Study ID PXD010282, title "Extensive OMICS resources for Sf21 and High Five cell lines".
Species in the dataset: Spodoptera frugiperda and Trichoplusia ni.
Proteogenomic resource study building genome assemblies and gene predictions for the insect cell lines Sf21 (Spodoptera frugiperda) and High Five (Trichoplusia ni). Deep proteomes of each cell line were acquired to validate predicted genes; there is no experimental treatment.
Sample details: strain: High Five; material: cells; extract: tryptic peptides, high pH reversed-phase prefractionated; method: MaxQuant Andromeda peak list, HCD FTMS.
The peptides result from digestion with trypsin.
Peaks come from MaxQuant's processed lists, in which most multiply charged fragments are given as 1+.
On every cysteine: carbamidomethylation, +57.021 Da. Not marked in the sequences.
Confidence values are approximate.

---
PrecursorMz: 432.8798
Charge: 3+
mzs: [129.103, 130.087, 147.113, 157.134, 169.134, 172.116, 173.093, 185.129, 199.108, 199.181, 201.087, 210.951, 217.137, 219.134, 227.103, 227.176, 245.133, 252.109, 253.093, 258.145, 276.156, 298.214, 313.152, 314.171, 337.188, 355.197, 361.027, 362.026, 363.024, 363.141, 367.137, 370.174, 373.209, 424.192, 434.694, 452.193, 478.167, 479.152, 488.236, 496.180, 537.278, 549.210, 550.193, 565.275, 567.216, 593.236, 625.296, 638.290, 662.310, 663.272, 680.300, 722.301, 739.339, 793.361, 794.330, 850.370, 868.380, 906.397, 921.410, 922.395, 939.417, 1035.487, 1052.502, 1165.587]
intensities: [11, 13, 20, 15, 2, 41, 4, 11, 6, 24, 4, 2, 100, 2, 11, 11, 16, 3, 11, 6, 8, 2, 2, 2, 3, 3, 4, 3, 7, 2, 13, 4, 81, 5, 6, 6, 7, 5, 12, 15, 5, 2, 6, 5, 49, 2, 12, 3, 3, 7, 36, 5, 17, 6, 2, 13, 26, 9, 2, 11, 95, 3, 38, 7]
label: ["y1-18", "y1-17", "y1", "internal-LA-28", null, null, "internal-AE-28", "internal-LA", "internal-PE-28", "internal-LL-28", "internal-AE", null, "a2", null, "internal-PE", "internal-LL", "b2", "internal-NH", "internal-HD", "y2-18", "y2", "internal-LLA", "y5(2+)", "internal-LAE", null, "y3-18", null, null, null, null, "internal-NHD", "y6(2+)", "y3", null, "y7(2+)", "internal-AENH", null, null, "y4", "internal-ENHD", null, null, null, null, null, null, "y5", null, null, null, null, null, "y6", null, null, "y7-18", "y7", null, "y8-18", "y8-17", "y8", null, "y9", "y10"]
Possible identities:
#1 MLLAENHDPEK 99%
Theoretical neutral mass: 1295.6180 Da
Mass error: -0.3 ppm
Share of listed intensity explained: 74%
Bond coverage: 10 of 10
From protein: Thioredoxin domain-containing protein 5 homolog (LOC113496860, A0A7E5VUL8)
Protein positions: 252-262
Order taken from the database: none